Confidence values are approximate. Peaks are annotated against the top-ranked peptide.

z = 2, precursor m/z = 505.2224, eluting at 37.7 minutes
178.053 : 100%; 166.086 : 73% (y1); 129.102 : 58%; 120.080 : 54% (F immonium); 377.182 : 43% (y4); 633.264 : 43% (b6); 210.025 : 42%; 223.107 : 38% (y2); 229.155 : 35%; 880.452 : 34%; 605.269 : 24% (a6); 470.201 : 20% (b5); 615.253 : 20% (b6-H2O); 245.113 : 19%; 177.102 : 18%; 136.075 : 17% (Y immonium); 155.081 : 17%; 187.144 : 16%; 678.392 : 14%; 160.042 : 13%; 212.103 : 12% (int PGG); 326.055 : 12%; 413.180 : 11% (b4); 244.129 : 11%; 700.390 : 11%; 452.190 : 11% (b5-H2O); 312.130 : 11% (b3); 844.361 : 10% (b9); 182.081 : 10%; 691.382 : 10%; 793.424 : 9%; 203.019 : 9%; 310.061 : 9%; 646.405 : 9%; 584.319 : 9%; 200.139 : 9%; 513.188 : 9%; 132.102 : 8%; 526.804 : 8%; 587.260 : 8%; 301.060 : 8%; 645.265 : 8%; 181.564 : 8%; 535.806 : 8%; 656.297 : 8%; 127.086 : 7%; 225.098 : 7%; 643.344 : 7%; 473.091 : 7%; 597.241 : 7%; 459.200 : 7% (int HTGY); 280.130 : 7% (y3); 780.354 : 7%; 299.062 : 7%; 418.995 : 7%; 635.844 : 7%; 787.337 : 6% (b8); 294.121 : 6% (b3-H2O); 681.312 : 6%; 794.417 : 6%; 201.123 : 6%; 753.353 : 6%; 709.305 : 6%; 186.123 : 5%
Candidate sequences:
#1 SSHTGYPGGF [confident]
Modified residues: none | Theoretical neutral mass: 1008.4301 Da | Precursor mass error: +0.1 ppm | Explained intensity: 39% | Bond coverage: 7 of 9 | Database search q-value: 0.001 | Protein: Large ribosomal subunit protein uL13m (MRPL13, Q9BYD1) | Organism: Homo sapiens

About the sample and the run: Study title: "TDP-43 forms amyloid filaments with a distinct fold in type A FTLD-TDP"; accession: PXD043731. The sample comes from Homo sapiens. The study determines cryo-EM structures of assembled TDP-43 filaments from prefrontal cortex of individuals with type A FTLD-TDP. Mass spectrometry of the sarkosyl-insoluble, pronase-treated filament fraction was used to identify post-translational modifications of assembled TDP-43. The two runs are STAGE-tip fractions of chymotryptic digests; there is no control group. Cleavage enzyme: chymotrypsin. MS/MS on Orbitrap Eclipse, fragmentation by HCD.